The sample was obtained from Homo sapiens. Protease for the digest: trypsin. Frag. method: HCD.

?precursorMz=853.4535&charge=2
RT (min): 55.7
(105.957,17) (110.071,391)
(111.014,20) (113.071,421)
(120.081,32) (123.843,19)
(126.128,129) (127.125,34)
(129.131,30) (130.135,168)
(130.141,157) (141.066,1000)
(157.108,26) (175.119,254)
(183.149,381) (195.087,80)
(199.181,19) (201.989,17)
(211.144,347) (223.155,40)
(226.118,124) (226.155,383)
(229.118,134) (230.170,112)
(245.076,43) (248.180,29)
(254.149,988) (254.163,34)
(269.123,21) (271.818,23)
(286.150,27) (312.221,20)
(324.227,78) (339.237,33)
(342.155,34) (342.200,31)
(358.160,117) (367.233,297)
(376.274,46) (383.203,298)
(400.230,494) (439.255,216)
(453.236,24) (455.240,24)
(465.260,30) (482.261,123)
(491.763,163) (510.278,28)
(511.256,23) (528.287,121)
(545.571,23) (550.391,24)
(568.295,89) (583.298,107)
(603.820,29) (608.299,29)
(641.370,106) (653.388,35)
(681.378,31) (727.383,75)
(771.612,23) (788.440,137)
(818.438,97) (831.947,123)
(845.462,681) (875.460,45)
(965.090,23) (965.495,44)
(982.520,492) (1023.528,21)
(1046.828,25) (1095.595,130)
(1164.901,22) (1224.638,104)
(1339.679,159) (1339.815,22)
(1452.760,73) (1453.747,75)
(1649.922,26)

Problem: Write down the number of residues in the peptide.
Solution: Length: 14 residues.

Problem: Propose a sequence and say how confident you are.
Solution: (+43.01)-PLLDELHGFLQPQR (confident)

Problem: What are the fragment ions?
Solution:
  141.07 b1
  254.15 b2
  845.46 y7
  400.23 y3
  982.52 y8
  113.07 a1
  110.07 immonium H
  226.16 a2
  383.20 y3-17
  367.23 b3
  175.12 y1
  491.76 y8(2+)
  1339.68 y11
  788.44 y6
  229.12 LD internal
  1095.60 y9
  226.12 QP internal
  482.26 b4
  528.29 y4
  358.16 LDE internal
  641.37 y5
  1224.64 y10
  195.09 HG internal
  1452.76 y12
  965.50 y8-17
  245.08 DE internal
  342.16 HGF internal
  339.24 a3
  120.08 immonium F
  342.20 LLD internal
  603.82 y10-18(2+)
  510.28 y4-18
  286.15 y2-17
  157.11 y1-18
  455.24 LHGF internal
  511.26 y4-17

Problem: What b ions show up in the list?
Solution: b1, b2, b3 and b4.